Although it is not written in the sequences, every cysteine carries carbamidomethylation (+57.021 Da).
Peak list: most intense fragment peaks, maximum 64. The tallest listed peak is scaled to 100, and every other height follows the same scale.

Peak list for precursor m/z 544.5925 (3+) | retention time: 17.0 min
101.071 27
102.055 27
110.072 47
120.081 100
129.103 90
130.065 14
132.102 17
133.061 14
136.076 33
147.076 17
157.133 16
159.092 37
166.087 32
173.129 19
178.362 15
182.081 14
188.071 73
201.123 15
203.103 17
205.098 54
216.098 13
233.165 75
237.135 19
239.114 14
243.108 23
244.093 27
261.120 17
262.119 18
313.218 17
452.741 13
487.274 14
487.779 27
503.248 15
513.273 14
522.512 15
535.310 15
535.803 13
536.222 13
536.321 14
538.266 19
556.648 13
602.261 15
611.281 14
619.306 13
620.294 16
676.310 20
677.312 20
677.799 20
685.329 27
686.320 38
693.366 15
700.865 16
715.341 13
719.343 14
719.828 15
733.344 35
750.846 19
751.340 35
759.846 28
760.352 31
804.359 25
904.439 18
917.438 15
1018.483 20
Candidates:
1) LFDTHTLGNEN[Deamidated]KQN (confidence 55%)
2) LFDTHTLGN[Deamidated]ENKQN (confidence 30%)
Too few site-determining ions to place the modification firmly.
Protein match: Ferritin, mitochondrial (FTMT, Q8N4E7) | Species: Homo sapiens
Fragment annotation (best match): 101.071 (Imm-Q), 102.055 (Imm-E), 110.072 (Imm-H), 120.081 (Imm-F), 133.061 (y1), 233.165 (a2), 243.108 (y2-H2O), 244.093 (y2-NH3), 261.120 (y2), 620.294 (y11-NH3++), 677.799 (y12-NH3++), 686.320 (b12++), 715.341 (b6), 750.846 (y13-H2O++), 751.340 (y13-NH3++), 759.846 (y13++), 760.352 (y13++ 13C), 804.359 (y7), 917.438 (y8), 1018.483 (y9)

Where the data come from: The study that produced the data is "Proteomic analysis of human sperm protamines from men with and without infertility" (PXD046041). Organism: Homo sapiens. Sample details: material: sperm; extract: acid-extracted protamines, gel bands of protamine 1 and 2. Enzyme used for proteolysis: chymotrypsin. MS instrument: Orbitrap Fusion Lumos.